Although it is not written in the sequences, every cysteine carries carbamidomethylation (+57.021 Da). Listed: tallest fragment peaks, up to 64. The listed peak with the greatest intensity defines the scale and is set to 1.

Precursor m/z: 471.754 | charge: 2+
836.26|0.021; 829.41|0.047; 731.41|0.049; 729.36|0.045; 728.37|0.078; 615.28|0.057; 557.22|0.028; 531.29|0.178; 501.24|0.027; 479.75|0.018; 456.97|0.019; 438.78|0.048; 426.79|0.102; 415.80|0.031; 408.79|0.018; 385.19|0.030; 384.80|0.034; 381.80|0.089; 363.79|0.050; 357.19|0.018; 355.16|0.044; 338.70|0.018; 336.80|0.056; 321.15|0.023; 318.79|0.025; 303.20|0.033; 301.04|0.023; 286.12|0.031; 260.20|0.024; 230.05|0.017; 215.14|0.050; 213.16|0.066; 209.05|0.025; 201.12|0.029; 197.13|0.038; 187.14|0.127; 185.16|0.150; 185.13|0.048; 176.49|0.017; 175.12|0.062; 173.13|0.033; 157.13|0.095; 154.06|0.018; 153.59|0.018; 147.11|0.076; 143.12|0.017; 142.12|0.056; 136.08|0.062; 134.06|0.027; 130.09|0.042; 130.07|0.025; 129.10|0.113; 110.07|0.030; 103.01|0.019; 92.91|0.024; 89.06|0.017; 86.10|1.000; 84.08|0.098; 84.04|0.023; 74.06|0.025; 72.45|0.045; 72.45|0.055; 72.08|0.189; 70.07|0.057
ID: LTLNYYR
Match confidence: high
Next best: none close
Modifications: none
Elemental formula: C44H67N11O12
Monoisotopic mass: 941.4971 Da
Backbone bonds with an ion: 5 of 6
Order taken from the database: none
Ion assignments: 86.10 Imm-L/I; 187.14 a2; 728.37 y5; 136.08 Imm-Y; 175.12 y1; 615.28 y4; 215.14 b2; 829.41 y6; 197.13 b2-H2O; 501.24 y3; 74.06 Imm-T; 321.15 y2-NH3

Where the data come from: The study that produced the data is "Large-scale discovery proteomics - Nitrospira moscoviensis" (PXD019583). The sample was sourced from Nitrospira moscoviensis. Sample conditions: run type: fraction series; strain: M-1; genome: NZ_CP011801.1; material: cells; medium: NOB mineral salts medium with nitrite; setting: membrane bioreactor, steady state; extract: soluble protein fraction, high pH reversed-phase fractionated; fraction: high pH fraction 8. Protease used: trypsin. The instrument in this experiment was Q Exactive.